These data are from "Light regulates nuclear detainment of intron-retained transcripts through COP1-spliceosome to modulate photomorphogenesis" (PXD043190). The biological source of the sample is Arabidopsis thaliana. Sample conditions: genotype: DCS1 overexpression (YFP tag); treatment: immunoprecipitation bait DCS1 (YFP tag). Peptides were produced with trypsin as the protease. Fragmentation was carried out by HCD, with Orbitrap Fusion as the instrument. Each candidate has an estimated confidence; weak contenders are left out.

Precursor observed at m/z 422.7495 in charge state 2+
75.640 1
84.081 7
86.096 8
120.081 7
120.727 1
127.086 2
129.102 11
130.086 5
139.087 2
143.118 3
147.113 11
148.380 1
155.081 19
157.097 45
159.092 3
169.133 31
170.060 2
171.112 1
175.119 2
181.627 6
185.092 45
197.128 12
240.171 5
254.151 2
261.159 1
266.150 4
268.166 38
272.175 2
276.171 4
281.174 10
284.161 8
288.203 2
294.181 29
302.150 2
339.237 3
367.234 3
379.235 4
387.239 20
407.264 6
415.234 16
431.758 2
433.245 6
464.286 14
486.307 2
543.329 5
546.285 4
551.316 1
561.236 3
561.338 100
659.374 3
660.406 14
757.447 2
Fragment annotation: imm K-NH3 84.081 | imm L/I 86.096 | imm F 120.081 | int PG-CO 127.086 | y1-H2O 129.102 | y1-NH3 130.086 | int GL-CO 143.118 | y1 147.113 | int PG 155.081 | a2 157.097 | int PV-CO 169.133 | int GL 171.112 | b2 185.092 | int PV 197.128 | int VPG 254.151 | int LF 261.159 | b3-H2O 266.150 | int PGL 268.166 | y2-H2O 276.171 | y5++ 281.174 | b3 284.161 | y2 294.181 | int VPGL 367.234 | y7++ 379.235 | y3 407.264 | int PGLF 415.234 | y4 464.286 | b6 551.316 | y5 561.338 | y6 660.406
Putative peptide: SPVPGLFK
Certainty: 99%
Molecular formula: C41H65N9O10
Monoisotopic mass: 843.4854 Da
Precursor mass error: -1.2 ppm
Explained intensity: 86%
Backbone bonds with an ion: 7 of 7
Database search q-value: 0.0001
Neutral mass: 843.484 Da
Termini: one end was not made by the enzyme